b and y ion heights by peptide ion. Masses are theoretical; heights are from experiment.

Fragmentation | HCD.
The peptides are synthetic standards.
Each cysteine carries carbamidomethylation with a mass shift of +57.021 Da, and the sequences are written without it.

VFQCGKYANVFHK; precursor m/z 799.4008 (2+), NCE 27
(147.113,13) [y1], (247.144,39) [b2], (284.172,100) [y2], (375.203,51) [b3], (431.240,54) [y3], (530.309,16) [y4], (534.750,12) [b9 2+], (535.233,22) [b4], (612.303,35) [y10 2+], (644.352,19) [y5],
(676.332,75) [y11 2+], (715.389,38) [y6], (720.350,15) [b6], (726.348,61) [b12 2+], (749.867,77) [y12 2+], (878.452,70) [y7], (883.413,18) [b7], (954.450,16) [b8], (1006.547,15) [y8], (1063.568,66) [y9],
(1068.493,20) [b9], (1167.562,30) [b10], (1223.599,86) [y10], (1314.630,58) [b11], (1351.658,23) [y11]

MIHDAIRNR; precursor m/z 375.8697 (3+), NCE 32
(175.119,12) [y1], (245.132,1) [b2], (289.162,7) [y2], (315.196,63) [y5 2+], (372.709,36) [y6 2+], (441.239,100) [y7 2+], (445.263,1) [y3], (497.781,32) [y8 2+], (558.347,2) [y4], (629.384,7) [y5],
(744.411,6) [y6]

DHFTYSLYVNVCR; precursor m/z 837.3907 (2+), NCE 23
(253.093,100) [b2], (335.150,5) [y2], (400.162,61) [b3], (501.209,31) [b4], (548.261,27) [y4], (647.329,25) [y5], (664.273,17) [b5], (751.305,7) [b6], (779.877,31) [y12 2+], (810.393,41) [y6],
(864.389,7) [b7], (923.477,15) [y7], (1010.509,59) [y8], (1173.572,44) [y9], (1274.620,52) [y10], (1421.688,46) [y11]

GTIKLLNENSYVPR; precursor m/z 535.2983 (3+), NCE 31
(159.076,22) [b2], (175.119,22) [y1], (186.124,2) [y3 2+], (267.655,2) [y4 2+], (272.172,91) [y2], (311.171,5) [y5 2+], (370.737,6) [b7 2+], (371.240,98) [y3], (400.255,7) [b4], (435.258,11) [b8 2+],
(492.280,5) [b9 2+], (513.340,21) [b5], (534.303,94) [y4], (535.796,31) [b10 2+], (621.336,100) [y5], (626.424,39) [b6], (666.862,9) [b12 2+], (715.388,10) [b13 2+], (735.378,45) [y6], (740.466,32) [b7],
(864.421,10) [y7], (869.509,26) [b8], (978.464,4) [y8], (983.552,5) [b9], (1070.584,4) [b10], (1091.548,3) [y9]

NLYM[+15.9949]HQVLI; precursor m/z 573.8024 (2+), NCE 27
(132.102,27) [y1], (228.134,32) [b2], (245.186,41) [y2], (402.179,22) [b6 2+], (451.713,34) [b7 2+], (675.292,38) [b5], (803.350,29) [b6], (902.419,100) [b7], (919.471,33) [y7], (1015.503,21) [b8]

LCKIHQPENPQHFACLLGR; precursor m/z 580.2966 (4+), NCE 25
(175.119,14) [y1], (232.140,7) [y2], (274.122,24) [b2], (326.684,8) [b5 2+], (390.713,39) [b6 2+], (487.255,10) [y8 2+], (494.914,21) [b12 3+], (503.761,10) [b8 2+], (513.589,39) [y13 3+], (543.937,23) [b13 3+],
(560.782,12) [b9 2+], (567.616,20) [b14 3+], (599.811,13) [y10 2+], (601.962,7) [y15 3+], (618.339,23) [y5], (620.959,7) [b15 3+], (639.656,16) [y16 3+], (652.360,11) [b5], (656.833,25) [y11 2+], (673.338,19) [b11 2+],
(682.355,79) [y17 3+], (689.376,30) [y6], (721.354,5) [y12 2+], (735.698,78) [y18 3+], (741.867,19) [b12 2+], (769.880,100) [y13 2+], (780.419,13) [b6], (836.445,17) [y7], (973.504,11) [y8]

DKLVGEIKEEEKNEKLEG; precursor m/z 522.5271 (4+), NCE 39
(205.082,20) [y2], (244.129,100) [b2], (318.166,20) [y3], (357.213,95) [b3], (381.208,10) [b10 3+], (409.224,15) [y7 2+], (446.261,48) [y4], (456.282,30) [b4], (473.746,8) [y8 2+], (482.588,12) [y12 3+],
(513.303,20) [b5], (544.609,10) [y14 3+], (571.309,8) [b10 2+], (575.304,38) [y5], (577.632,8) [y15 3+], (602.788,18) [y10 2+], (615.326,18) [y16 3+], (642.346,48) [b6], (666.836,48) [y11 2+], (689.346,35) [y6],
(723.378,15) [y12 2+], (755.430,20) [b7], (816.410,50) [y14 2+], (865.944,12) [y15 2+], (946.484,15) [y8], (1075.527,8) [y9], (1204.569,10) [y10]

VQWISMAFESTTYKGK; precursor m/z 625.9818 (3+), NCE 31
(147.113,12) [y1], (204.134,25) [y2], (228.134,100) [b2], (332.229,15) [y3], (414.214,17) [b3], (495.293,19) [y4], (530.769,12) [y9 2+], (566.288,14) [y10 2+], (596.340,20) [y5], (631.808,13) [y11 2+],
(675.324,52) [y12 2+], (697.388,23) [y6], (731.866,32) [y13 2+], (784.420,61) [y7], (816.407,35) [b7], (824.906,43) [y14 2+], (888.935,3) [y15 2+], (913.463,48) [y8], (1060.531,54) [y9], (1131.568,44) [y10],
(1262.609,16) [y11], (1349.641,73) [y12], (1462.725,4) [y13]

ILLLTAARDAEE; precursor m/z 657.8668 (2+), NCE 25
(148.060,15) [y1], (227.175,100) [b2], (277.103,7) [y2], (340.259,75) [b3], (348.140,1) [y3], (431.699,2) [y8 2+], (453.344,14) [b4], (463.167,2) [y4], (484.300,2) [b9 2+], (488.241,2) [y9 2+],
(519.819,3) [b10 2+], (544.783,10) [y10 2+], (554.391,6) [b5], (584.340,10) [b11 2+], (601.325,1) [y11 2+], (619.268,10) [y5], (625.428,5) [b6], (690.305,27) [y6], (696.465,2) [b7], (761.342,37) [y7],
(852.567,5) [b8], (862.390,90) [y8], (967.594,3) [b9], (975.474,51) [y9], (1038.631,12) [b10], (1088.558,55) [y10], (1167.673,10) [b11], (1201.642,5) [y11]

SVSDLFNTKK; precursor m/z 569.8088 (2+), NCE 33
(147.113,5) [y1], (187.108,40) [b2], (274.140,4) [b3], (275.208,8) [y2], (375.729,3) [y6 2+], (376.255,9) [y3], (389.167,5) [b4], (433.243,2) [y7 2+], (476.759,15) [y8 2+], (490.298,14) [y4],
(502.251,1) [b5], (526.293,2) [y9 2+], (637.367,27) [y5], (750.451,23) [y6], (865.478,16) [y7], (952.510,100) [y8]

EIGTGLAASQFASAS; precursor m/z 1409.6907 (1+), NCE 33
(177.087,12) [y2], (243.134,29) [b2], (264.119,17) [y3], (300.155,33) [b3], (335.156,12) [y4], (401.203,25) [b4], (458.225,100) [b5], (482.225,42) [y5], (571.309,79) [b6], (610.283,21) [y6],
(642.346,92) [b7], (713.383,75) [b8], (800.415,38) [b9], (928.473,33) [b10], (1075.542,17) [b11]

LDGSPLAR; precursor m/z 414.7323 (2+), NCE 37
(175.119,61) [y1], (228.650,7) [y4 2+], (229.118,27) [b2], (246.156,9) [y2], (272.166,5) [y5 2+], (286.140,8) [b3], (359.240,8) [y3], (456.293,70) [y4], (543.325,10) [y5], (600.346,100) [y6],
(715.373,59) [y7]

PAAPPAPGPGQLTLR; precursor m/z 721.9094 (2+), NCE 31
(169.097,8) [b2], (175.119,2) [y1], (240.134,7) [b3], (337.187,7) [b4], (469.775,10) [y9 2+], (505.277,7) [b6], (553.819,4) [y11 2+], (602.346,100) [y12 2+], (637.864,3) [y13 2+], (784.468,2) [y7],
(841.489,2) [y8], (938.542,22) [y9], (1009.579,3) [y10], (1106.632,15) [y11], (1203.684,7) [y12]

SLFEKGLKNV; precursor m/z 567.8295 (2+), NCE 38
(118.086,13) [y1], (201.123,100) [b2], (232.129,28) [y2], (303.168,11) [b5 2+], (348.192,30) [b3], (360.224,31) [y3], (467.771,6) [y8 2+], (473.308,7) [y4], (477.234,12) [b4], (530.330,18) [y5],
(658.425,41) [y6], (662.351,24) [b6], (775.435,22) [b7], (787.467,21) [y7], (934.536,39) [y8]